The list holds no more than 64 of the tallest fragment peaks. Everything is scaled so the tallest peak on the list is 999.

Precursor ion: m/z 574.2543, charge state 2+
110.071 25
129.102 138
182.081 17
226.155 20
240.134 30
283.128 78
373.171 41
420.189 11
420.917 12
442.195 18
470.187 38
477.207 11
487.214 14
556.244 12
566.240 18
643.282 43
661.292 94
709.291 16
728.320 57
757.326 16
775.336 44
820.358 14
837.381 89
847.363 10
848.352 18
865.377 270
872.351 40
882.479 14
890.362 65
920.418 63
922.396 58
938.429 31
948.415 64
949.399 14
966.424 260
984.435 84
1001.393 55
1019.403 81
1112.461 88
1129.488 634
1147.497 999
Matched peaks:
110.071: H immonium
182.081: y(1)
240.134: b(2)-H2O
283.128: y(2)
373.171: b(3)
420.189: y(3)
470.187: b(4)-NH3
477.207: y(4)
487.214: b(4)
643.282: y(6)-H2O
661.292: y(6)
728.320: b(7)
757.326: y(7)-H2O
775.336: y(7)
837.381: a(8)
847.363: b(8)-H2O
848.352: b(8)-NH3
865.377: b(8)
872.351: y(8)-H2O
890.362: y(8)
938.429: a(9)
948.415: b(9)-H2O
949.399: b(9)-NH3
966.424: b(9)
1001.393: y(9)-H2O
1019.403: y(9)
1147.497: parent
Best hit: KEDNPSGHTY (prob. 99%)
PTMs: none; Elemental formula: C48H70N14O19; Calculated monoisotopic mass: 1146.4942 Da; Error: -0.1 ppm; Bond coverage: 8 of 9; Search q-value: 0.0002; Organism: Homo sapiens; Stretches of unproven order: P5-S6

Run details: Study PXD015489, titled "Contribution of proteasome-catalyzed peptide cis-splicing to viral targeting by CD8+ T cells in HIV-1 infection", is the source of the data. In terms of species, the sample is from Homo sapiens. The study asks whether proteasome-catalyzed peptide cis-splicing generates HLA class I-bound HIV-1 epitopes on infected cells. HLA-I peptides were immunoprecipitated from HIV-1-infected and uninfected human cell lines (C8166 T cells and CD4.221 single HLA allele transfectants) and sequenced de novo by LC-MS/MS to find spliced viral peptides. Experimental condition: strain: C8166; material: T cell line cells; treatment: uninfected; extract: HLA class I-bound peptides (W6/32 immunoprecipitation). Undigested sample; no protease applied. Acquired on Orbitrap Fusion Lumos.